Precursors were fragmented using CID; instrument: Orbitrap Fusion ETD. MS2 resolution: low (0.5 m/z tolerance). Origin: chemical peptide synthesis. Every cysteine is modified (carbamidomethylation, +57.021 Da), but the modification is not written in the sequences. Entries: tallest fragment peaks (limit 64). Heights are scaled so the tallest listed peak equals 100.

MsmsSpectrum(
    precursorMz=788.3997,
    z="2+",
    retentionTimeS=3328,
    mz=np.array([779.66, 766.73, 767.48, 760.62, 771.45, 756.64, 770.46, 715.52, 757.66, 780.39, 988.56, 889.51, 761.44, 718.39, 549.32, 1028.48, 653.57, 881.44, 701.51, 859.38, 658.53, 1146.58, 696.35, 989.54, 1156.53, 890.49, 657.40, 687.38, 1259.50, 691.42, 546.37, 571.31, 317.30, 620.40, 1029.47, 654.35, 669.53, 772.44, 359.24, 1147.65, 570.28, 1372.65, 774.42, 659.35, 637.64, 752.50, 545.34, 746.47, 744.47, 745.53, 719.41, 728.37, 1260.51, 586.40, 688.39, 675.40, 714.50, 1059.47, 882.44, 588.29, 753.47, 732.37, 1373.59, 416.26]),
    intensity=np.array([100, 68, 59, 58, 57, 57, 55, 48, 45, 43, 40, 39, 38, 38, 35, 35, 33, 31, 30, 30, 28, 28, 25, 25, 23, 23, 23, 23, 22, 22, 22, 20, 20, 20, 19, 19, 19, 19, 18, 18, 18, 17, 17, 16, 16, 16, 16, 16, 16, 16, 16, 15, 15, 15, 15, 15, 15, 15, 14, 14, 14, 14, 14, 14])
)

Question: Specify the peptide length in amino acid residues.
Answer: Its length is 14 residues.

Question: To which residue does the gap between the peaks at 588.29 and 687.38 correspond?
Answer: For a gap of 99.09, the match is valine (V), with residue mass 99.07.

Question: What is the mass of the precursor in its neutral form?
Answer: 1574.785 Da, where the mass equals 2 times (m/z − 1.00728).

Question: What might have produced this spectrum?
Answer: DWQSAVECIAVLGK
Confidence in the match: very high

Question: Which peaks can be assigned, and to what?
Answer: y3 = 317.30, y4 = 416.26, b5-H2O = 570.28, b5-NH3 = 571.31, b5 = 588.29, b6 = 687.38, y7 = 760.62, parent-H2O++ = 779.66, y8 = 889.51, y8 M+1 = 890.49, y9 = 988.56, y9 M+1 = 989.54, y10 = 1059.47, y11 = 1146.58, y11 M+1 = 1147.65, b11 = 1259.50, b11 M+1 = 1260.51, b12 = 1372.65, b12 M+1 = 1373.59

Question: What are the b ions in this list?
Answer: b5, b6, b11 and b12.

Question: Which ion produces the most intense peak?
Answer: The ion parent-H2O++ gives the peak at m/z 779.66; it corresponds to the whole peptide after loss of water.

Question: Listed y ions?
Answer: y3, y4, y7, y8, y9, y10 and y11.

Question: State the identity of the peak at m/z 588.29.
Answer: It is b5 at m/z 588.29: the first 5 residues (DWQSA), charge 1+.